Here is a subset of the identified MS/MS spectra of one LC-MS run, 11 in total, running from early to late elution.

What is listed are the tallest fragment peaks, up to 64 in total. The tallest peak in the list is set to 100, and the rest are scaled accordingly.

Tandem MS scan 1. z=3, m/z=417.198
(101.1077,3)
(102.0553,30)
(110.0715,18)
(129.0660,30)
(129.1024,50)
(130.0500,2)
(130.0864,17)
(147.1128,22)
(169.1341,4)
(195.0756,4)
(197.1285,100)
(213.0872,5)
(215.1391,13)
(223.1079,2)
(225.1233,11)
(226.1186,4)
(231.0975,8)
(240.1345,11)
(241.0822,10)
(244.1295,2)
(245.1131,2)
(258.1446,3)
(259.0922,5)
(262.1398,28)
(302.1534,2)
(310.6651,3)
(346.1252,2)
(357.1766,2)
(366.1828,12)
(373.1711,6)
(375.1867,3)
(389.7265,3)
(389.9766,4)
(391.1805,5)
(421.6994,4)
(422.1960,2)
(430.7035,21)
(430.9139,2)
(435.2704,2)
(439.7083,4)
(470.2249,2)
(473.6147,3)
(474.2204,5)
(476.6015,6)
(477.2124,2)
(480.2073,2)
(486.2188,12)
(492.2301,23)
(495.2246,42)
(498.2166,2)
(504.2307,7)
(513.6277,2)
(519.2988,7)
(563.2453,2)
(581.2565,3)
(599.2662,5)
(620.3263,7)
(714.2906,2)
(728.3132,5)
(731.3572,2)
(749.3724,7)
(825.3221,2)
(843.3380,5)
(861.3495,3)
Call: EIEEEKTEDK (almost certain, 99%)
Modified residues: none
Explained peaks: 129.1024 [y1-H2O], 495.2246 [y8-H2O²⁺], 102.0553 [a1], 262.1398 [y2], 492.2301 [y4], 147.1128 [y1], 430.7035 [y7-H2O²⁺], 130.0864 [y1-NH3], 215.1391 [a2], 366.1828 [y6-H2O²⁺], 486.2188 [b8-NH3²⁺], 240.1345 [internal-EK-H2O], 225.1233 [b2-H2O], 241.0822 [internal-EE-H2O], 231.0975 [internal-TE], 620.3263 [y5], 504.2307 [y8²⁺], 749.3724 [y6], 373.1711 [y3-H2O], 213.0872 [internal-TE-H2O], 259.0922 [internal-EE], 474.2204 [y4-H2O], 391.1805 [y3], 439.7083 [y7²⁺], 310.6651 [y5²⁺], 258.1446 [internal-EK], 101.1077 [immonium K], 375.1867 [y6²⁺], 244.1295 [y2-H2O], 731.3572 [y6-H2O], 302.1534 [y5-NH3²⁺], 245.1131 [y2-NH3], 346.1252 [internal-TED]

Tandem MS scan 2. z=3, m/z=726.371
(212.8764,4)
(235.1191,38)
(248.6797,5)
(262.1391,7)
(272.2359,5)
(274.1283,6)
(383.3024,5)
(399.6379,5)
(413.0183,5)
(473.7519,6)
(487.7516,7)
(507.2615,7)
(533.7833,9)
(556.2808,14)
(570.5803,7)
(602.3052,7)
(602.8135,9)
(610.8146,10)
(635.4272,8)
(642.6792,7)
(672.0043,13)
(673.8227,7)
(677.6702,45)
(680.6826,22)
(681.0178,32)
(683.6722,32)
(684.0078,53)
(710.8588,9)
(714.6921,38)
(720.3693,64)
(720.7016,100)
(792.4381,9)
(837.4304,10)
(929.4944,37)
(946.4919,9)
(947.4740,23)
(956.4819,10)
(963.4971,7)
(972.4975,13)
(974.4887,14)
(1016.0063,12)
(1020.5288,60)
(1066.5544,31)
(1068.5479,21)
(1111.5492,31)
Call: HPGGRGNAGGLHHHRINFDK (highly likely, 90%)
Modified residues: none
Explained peaks: 720.7016 [p-NH3³⁺], 720.3693 [p-H2O³⁺], 1020.5288 [y19²⁺], 235.1191 [b2], 929.4944 [y7], 681.0178 [y19³⁺+i], 1111.5492 [b12], 1066.5544 [y8], 680.6826 [y19³⁺], 556.2808 [b12²⁺], 974.4887 [b11], 1016.0063 [b19²⁺], 956.4819 [b11-H2O], 533.7833 [y8²⁺], 792.4381 [y6], 946.4919 [a11], 963.4971 [y18-NH3²⁺], 602.3052 [y9²⁺], 487.7516 [b11²⁺], 262.1391 [y2], 274.1283 [b3-H2O]

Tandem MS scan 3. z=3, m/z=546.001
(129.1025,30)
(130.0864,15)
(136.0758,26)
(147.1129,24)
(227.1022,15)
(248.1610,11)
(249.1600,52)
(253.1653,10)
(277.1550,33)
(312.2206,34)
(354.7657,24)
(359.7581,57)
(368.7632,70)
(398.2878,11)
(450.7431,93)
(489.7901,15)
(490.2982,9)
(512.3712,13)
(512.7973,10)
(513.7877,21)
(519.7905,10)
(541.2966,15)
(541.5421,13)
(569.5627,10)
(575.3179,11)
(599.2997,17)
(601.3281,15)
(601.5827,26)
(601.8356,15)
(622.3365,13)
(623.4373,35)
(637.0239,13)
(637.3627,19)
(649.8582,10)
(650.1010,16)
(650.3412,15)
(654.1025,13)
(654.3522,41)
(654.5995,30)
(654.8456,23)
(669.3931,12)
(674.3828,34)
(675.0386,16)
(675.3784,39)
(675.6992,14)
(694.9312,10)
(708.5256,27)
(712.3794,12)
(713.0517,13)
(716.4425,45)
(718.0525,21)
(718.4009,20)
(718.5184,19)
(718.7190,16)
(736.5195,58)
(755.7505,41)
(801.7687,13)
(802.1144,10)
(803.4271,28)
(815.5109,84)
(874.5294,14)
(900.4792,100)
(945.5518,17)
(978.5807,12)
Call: LRKPKLPEVQQATK (almost certain, 99%)
Modified residues: none
Explained peaks: 900.4792 [y8], 450.7431 [y8²⁺], 368.7632 [b6²⁺], 736.5195 [b6], 359.7581 [b6-H2O²⁺], 623.4373 [b5], 312.2206 [b5²⁺], 674.3828 [y6], 129.1025 [y1-H2O], 803.4271 [y7], 708.5256 [a6], 147.1129 [y1], 130.0864 [y1-NH3], 398.2878 [b3], 248.1610 [y2], 575.3179 [y5], 253.1653 [b2-NH3]

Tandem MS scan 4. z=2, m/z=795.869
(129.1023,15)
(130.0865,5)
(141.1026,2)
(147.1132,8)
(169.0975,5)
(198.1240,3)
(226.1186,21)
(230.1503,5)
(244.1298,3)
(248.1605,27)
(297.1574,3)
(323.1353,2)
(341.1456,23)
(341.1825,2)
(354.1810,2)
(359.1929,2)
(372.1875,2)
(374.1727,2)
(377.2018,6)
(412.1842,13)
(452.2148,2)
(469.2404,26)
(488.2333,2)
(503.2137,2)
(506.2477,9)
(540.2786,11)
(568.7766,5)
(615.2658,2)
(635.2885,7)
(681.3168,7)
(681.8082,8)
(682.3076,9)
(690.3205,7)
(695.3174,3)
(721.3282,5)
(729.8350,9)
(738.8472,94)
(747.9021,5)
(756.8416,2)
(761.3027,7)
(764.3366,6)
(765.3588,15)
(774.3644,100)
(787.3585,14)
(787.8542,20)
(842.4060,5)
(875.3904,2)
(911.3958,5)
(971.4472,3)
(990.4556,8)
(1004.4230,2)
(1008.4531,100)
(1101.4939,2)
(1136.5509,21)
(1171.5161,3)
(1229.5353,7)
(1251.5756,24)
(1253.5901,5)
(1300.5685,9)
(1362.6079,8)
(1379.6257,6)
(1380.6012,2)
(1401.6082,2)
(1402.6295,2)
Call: [Carbamyl]-APQDKPFEEEETK (almost certain, 99%)
Modified residues: carbamylation on the N-terminus
Explained peaks: 1008.4531 [y8], 738.8472 [y12²⁺], 248.1605 [y2], 469.2404 [internal-PQDK], 1251.5756 [y10], 341.1456 [internal-PQD], 1136.5509 [y9], 226.1186 [internal-PQ], 787.8542 [p-NH3²⁺+i], 129.1023 [y1-H2O], 787.3585 [p-NH3²⁺], 506.2477 [y4], 682.3076 [y11-NH3²⁺+i], 729.8350 [y12-H2O²⁺], 681.8082 [y11-NH3²⁺], 1362.6079 [y11-NH3], 147.1132 [y1], 690.3205 [y11²⁺], 681.3168 [y11-H2O²⁺], 761.3027 [internal-PFEEEE], 635.2885 [y5], 764.3366 [y6], 377.2018 [y3], 1379.6257 [y11], 568.7766 [y9²⁺], 230.1503 [y2-H2O], 911.3958 [y7], 130.0865 [y1-NH3], 244.1298 [internal-DK], 198.1240 [internal-PQ-CO], 488.2333 [y4-H2O], 503.2137 [internal-PFEE], 359.1929 [y3-H2O], 341.1825 [internal-DKP], 372.1875 [internal-QDK], 374.1727 [internal-PFE], 323.1353 [b3-NH3]

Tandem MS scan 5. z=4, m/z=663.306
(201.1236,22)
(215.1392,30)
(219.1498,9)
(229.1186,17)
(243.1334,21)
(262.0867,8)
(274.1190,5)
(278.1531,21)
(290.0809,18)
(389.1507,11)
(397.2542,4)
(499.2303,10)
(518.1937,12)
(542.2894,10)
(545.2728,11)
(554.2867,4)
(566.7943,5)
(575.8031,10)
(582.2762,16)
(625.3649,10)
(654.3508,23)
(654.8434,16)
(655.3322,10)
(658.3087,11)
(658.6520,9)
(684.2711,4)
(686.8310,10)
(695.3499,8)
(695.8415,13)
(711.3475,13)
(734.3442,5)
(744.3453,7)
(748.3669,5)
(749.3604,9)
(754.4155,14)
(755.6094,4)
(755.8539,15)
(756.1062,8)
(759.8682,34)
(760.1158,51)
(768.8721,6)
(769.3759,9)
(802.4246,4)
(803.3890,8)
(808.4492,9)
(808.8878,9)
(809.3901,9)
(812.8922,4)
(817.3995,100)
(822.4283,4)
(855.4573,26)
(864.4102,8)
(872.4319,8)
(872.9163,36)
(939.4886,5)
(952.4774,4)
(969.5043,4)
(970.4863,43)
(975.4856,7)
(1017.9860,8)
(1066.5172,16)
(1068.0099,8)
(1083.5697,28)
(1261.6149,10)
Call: VEC[Carbamidomethyl]EPSWQPFQGHC[Carbamidomethyl]YRLQAEK selected as M+1 (highly likely, 90%)
Modified residues: carbamidomethylation on C3 and carbamidomethylation on C14
Explained peaks: 817.3995 [y13²⁺], 872.9163 [y14-NH3²⁺], 759.8682 [y12-H2O²⁺], 201.1236 [a2], 229.1186 [b2], 1066.5172 [y17²⁺], 711.3475 [y17³⁺], 518.1937 [b4], 389.1507 [b3], 545.2728 [y13³⁺], 1261.6149 [y10], 499.2303 [internal-PSWQ], 686.8310 [y11-NH3²⁺], 809.3901 [y13-NH3²⁺+i], 769.3759 [y12²⁺+i], 808.8878 [y13-NH3²⁺], 872.4319 [y14-H2O²⁺], 1017.9860 [y16²⁺], 695.3499 [y11²⁺], 768.8721 [y12²⁺], 684.2711 [b6-H2O]

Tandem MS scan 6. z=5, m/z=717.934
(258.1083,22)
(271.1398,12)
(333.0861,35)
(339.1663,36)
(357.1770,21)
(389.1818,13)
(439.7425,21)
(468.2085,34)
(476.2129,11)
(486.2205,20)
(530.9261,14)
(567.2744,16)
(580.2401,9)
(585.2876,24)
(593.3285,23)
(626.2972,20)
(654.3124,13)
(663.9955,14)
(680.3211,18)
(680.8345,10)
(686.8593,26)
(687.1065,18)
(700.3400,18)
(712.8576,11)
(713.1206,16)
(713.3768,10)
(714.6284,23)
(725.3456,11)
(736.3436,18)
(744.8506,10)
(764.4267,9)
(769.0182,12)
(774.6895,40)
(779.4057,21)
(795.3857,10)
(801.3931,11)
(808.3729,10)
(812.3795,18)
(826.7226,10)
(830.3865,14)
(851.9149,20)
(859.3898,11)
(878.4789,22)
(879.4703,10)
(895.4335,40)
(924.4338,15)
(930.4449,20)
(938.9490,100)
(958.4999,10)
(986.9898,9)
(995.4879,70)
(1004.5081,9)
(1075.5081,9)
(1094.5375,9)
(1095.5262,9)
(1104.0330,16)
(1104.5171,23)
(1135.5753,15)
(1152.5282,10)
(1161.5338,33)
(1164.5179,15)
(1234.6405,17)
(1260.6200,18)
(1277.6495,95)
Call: EVQEVSASYNGVDGC[Carbamidomethyl]LSSTLEHQVASHHQSSNK selected as M+1 (highly likely, 85%); or none of these (less likely, 15%)
Modified residues: carbamidomethylation on C15
Explained peaks: 938.9490 [y17²⁺], 995.4879 [y18²⁺], 895.4335 [y16²⁺], 774.6895 [y21³⁺], 339.1663 [b3-H2O], 333.0861 [internal-DGC[Carbamidomethyl]], 468.2085 [b4-H2O], 1161.5338 [y21²⁺], 585.2876 [b5], 258.1083 [internal-QE], 357.1770 [b3], 851.9149 [y15²⁺], 626.2972 [y17³⁺], 486.2205 [b4], 930.4449 [y17-NH3²⁺], 700.3400 [y6], 736.3436 [y20³⁺], 680.3211 [y12²⁺], 812.3795 [b8-H2O], 567.2744 [b5-H2O], 1104.0330 [y20²⁺], 1164.5179 [b11], 924.4338 [y8], 663.9955 [y18³⁺], 830.3865 [b8], 654.3124 [b6-H2O], 271.1398 [internal-NGV], 801.3931 [y14²⁺], 725.3456 [b7-H2O], 1152.5282 [y32³⁺], 826.7226 [y23³⁺], 744.8506 [y13²⁺], 1094.5375 [y10], 986.9898 [y18-NH3²⁺], 1075.5081 [y19²⁺]

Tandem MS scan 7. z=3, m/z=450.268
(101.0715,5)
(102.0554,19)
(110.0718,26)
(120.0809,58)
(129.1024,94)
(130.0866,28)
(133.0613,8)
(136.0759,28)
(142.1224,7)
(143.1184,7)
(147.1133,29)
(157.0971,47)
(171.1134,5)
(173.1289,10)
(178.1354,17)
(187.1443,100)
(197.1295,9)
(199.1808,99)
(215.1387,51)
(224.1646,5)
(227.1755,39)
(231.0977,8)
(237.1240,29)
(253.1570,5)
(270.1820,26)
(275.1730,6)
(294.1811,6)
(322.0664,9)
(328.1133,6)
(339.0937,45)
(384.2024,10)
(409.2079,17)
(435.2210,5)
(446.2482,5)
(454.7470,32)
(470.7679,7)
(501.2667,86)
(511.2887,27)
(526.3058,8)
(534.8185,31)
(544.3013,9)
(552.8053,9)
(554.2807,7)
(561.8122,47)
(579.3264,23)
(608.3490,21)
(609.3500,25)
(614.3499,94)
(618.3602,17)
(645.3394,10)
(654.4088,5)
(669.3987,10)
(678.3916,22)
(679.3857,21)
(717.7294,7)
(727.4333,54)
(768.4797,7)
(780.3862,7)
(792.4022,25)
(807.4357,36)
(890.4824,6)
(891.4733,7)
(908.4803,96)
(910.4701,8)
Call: ILTLTEVERFK (almost certain, 99%)
Modified residues: none
Explained peaks: 199.1808 [a2], 908.4803 [y7], 129.1024 [y1-H2O], 120.0809 [immonium F], 561.8122 [y9²⁺], 227.1755 [b2], 807.4357 [y6], 454.7470 [y7²⁺], 147.1133 [y1], 130.0866 [y1-NH3], 511.2887 [y8²⁺], 609.3500 [y10-H2O²⁺], 579.3264 [y4], 678.3916 [y5], 102.0554 [immonium E], 618.3602 [y10²⁺], 552.8053 [y9-H2O²⁺], 294.1811 [y2], 890.4824 [y7-H2O]

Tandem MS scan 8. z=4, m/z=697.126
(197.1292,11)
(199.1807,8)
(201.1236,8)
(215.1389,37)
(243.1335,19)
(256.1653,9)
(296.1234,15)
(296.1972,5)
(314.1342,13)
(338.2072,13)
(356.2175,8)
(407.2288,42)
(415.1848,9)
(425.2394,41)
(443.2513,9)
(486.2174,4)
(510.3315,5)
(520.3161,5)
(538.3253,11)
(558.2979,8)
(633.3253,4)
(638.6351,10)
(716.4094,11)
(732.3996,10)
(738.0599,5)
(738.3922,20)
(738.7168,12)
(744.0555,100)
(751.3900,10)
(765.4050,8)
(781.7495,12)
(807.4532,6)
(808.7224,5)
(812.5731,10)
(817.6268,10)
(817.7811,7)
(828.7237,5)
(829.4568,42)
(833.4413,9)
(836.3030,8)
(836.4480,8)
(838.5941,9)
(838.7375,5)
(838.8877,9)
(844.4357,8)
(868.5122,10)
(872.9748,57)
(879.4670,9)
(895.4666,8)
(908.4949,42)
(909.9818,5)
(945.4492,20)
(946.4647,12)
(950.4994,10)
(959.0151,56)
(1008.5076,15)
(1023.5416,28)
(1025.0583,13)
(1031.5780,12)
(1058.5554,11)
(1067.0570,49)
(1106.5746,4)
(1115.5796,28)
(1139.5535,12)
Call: EILSIPSETASPEASLRAVLSRAMEK (highly likely, 90%)
Modified residues: none
Explained peaks: 744.0555 [y21³⁺], 872.9748 [y16²⁺], 959.0151 [y18²⁺], 1067.0570 [y20²⁺], 908.4949 [y17²⁺], 829.4568 [y15²⁺], 425.2394 [b4-H2O], 215.1389 [a2], 1023.5416 [y19²⁺], 1115.5796 [y21²⁺], 243.1335 [b2], 296.1234 [internal-PSE-H2O], 338.2072 [b3-H2O], 314.1342 [internal-PSE], 781.7495 [y22³⁺], 538.3253 [b5-H2O], 716.4094 [y13²⁺], 950.4994 [y18-NH3²⁺], 443.2513 [b4], 415.1848 [internal-PSET], 201.1236 [internal-LS], 356.2175 [b3], 1106.5746 [y21-H2O²⁺], 486.2174 [internal-PSETA]

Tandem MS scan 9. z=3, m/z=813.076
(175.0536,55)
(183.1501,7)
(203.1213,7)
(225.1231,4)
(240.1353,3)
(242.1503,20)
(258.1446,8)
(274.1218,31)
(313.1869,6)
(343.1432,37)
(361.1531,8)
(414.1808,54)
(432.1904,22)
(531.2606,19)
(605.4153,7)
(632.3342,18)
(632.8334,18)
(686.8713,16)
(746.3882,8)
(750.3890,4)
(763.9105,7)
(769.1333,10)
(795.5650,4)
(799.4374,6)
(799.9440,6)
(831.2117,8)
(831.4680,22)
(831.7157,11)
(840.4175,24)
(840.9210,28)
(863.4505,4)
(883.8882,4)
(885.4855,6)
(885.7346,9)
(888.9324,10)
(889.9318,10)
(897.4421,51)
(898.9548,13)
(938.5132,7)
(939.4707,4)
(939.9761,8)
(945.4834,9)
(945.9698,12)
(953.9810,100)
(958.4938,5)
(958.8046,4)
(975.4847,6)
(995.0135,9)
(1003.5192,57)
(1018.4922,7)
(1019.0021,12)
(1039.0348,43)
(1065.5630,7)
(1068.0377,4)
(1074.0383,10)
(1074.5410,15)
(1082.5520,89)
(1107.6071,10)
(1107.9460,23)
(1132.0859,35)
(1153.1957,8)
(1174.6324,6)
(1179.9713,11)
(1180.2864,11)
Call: [Carbamyl]-MVSAVLNGMLDQSFRERANQK (highly likely, 90%)
Modified residues: carbamylation on the N-terminus
Explained peaks: 953.9810 [y16²⁺], 1082.5520 [y19²⁺], 1003.5192 [y17²⁺], 175.0536 [b1], 414.1808 [b4-H2O], 897.4421 [y15²⁺], 1039.0348 [y18²⁺], 343.1432 [b3-H2O], 1132.0859 [y20²⁺], 274.1218 [b2], 840.9210 [y14²⁺+i], 840.4175 [y14²⁺], 432.1904 [b4], 531.2606 [b5], 632.8334 [y10²⁺+i], 632.3342 [y10²⁺], 1074.5410 [y19-NH3²⁺+i], 1074.0383 [y19-NH3²⁺], 888.9324 [y15-NH3²⁺], 746.3882 [y12²⁺], 258.1446 [y2-NH3], 361.1531 [b3]

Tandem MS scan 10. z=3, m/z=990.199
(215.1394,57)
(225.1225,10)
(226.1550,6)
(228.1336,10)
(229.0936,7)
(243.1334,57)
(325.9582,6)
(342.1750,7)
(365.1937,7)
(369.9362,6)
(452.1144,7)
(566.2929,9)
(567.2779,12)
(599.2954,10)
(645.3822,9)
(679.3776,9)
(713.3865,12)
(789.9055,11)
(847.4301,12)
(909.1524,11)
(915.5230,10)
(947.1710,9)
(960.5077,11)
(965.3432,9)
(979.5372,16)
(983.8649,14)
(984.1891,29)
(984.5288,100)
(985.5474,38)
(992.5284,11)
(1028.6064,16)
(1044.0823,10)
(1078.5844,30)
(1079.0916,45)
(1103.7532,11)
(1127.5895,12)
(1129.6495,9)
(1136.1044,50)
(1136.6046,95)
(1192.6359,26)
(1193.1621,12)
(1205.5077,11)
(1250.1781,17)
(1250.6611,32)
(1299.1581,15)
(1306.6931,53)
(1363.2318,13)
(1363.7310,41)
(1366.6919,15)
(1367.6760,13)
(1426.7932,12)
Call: ELINNLDADSLREVQQTLEELRAVAK selected as M+1 (highly likely, 90%)
Modified residues: none
Explained peaks: 984.5288 [p-NH3³⁺+i], 1136.6046 [y20²⁺+i], 215.1394 [a2], 243.1334 [b2], 1306.6931 [y23²⁺], 1136.1044 [y20²⁺], 1079.0916 [y19²⁺+i], 1363.7310 [y24²⁺+i], 985.5474 [y17²⁺], 1078.5844 [y19²⁺], 984.1891 [p-NH3³⁺], 1192.6359 [y21²⁺], 1028.6064 [y9], 1366.6919 [b24-H2O²⁺], 983.8649 [p-H2O³⁺], 1363.2318 [y24²⁺], 567.2779 [b5-NH3], 1127.5895 [y20-NH3²⁺], 847.4301 [b15-NH3²⁺], 909.1524 [y24³⁺], 225.1225 [b2-H2O], 228.1336 [internal-IN], 915.5230 [y8], 1129.6495 [y10], 566.2929 [b5-H2O], 679.3776 [b6-H2O], 342.1750 [internal-INN], 229.0936 [internal-NN]

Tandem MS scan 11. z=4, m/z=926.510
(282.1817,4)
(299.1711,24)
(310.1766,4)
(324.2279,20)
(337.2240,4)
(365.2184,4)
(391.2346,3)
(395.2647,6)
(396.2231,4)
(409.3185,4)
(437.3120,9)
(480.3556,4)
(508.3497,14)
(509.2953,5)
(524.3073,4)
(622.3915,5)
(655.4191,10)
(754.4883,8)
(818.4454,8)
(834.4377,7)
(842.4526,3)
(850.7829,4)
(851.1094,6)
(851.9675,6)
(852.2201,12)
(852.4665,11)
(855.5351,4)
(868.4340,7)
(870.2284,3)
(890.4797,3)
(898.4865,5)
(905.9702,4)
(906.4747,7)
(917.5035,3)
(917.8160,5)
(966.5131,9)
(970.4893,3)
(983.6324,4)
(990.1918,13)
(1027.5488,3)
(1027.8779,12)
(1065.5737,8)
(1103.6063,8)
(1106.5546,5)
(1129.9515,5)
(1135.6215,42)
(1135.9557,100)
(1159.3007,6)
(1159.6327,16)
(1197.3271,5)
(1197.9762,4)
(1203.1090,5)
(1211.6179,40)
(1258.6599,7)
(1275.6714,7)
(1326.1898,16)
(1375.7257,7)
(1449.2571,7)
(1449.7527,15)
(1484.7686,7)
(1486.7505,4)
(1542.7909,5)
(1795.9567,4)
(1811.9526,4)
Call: [Carbamyl]-ALAPLLLAFVTKPNSALESC[Carbamidomethyl]SFARHSLLQTLYK (highly likely, 90%)
Modified residues: carbamylation on the N-terminus and carbamidomethylation on C20
Explained peaks: 1135.9557 [y30³⁺+i], 1135.6215 [y30³⁺], 1211.6179 [y21²⁺], 299.1711 [b3], 324.2279 [internal-PLL], 1159.6327 [y31³⁺+i], 1326.1898 [y23²⁺], 1449.7527 [y25²⁺+i], 508.3497 [internal-PLLLA], 990.1918 [y26³⁺], 1027.8779 [y27³⁺], 852.2201 [y30⁴⁺+i], 852.4665 [y30⁴⁺+2i], 655.4191 [internal-PLLLAF], 437.3120 [internal-PLLL], 966.5131 [y25³⁺], 1065.5737 [y28³⁺], 1449.2571 [y25²⁺], 1275.6714 [y22²⁺], 906.4747 [y15²⁺+i], 1375.7257 [y24²⁺], 1484.7686 [y26²⁺], 851.9675 [y30⁴⁺], 1159.3007 [y31³⁺], 395.2647 [internal-LAPL], 622.3915 [b6], 1203.1090 [y21-NH3²⁺], 310.1766 [y2], 905.9702 [y15²⁺], 396.2231 [b4], 282.1817 [internal-LAP], 524.3073 [y4], 850.7829 [y22³⁺], 970.4893 [y16²⁺]

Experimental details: Sample species: Homo sapiens. Recorded for this sample: strain: U2OS; treatment: untreated; time: 0 h; extract: His10-SUMO-2 conjugate purification (denaturing). The protein sample was treated with trypsin for digestion. Note that fragmentation was by HCD.